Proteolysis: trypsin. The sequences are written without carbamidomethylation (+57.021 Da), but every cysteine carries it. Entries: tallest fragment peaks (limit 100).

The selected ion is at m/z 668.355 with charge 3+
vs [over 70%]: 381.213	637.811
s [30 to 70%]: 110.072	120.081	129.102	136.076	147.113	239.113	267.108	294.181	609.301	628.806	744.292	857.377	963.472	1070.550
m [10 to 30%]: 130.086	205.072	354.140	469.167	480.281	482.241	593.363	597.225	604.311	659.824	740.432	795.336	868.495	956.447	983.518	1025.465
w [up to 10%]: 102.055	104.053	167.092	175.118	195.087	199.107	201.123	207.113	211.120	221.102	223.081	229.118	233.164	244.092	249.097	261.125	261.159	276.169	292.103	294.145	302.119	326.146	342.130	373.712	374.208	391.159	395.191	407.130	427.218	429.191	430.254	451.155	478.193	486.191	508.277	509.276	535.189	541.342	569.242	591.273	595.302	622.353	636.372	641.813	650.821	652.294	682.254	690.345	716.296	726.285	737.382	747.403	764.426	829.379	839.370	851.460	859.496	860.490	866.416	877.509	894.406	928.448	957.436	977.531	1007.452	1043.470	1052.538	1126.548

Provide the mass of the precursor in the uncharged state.
The m/z less the proton mass (1.00728), all multiplied by 3, is 2002.043 Da.

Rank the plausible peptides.
QLKPPAELYPEDINTFK [99%]

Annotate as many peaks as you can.
147.113: y1, 294.181: y2, 509.276: y4, 622.353: y5, 737.382: y6, 866.416: y7, 963.472: y8, 482.241: y8^2, 1126.548: y9, 764.426: b7, 877.509: b8, 129.102: y1-18, 130.086: y1-17, 276.169: y2-18, 747.403: b7-17, 373.712: b7-18^2, 374.208: b7-17^2, 859.496: b8-18, 860.490: b8-17, 430.254: b8-18^2, 342.130: internal-PED, 395.191: internal-PPAE, 508.277: internal-PPAEL, 102.055: E immonium, 120.081: F immonium, 136.076: Y immonium

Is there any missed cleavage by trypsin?
No site was missed.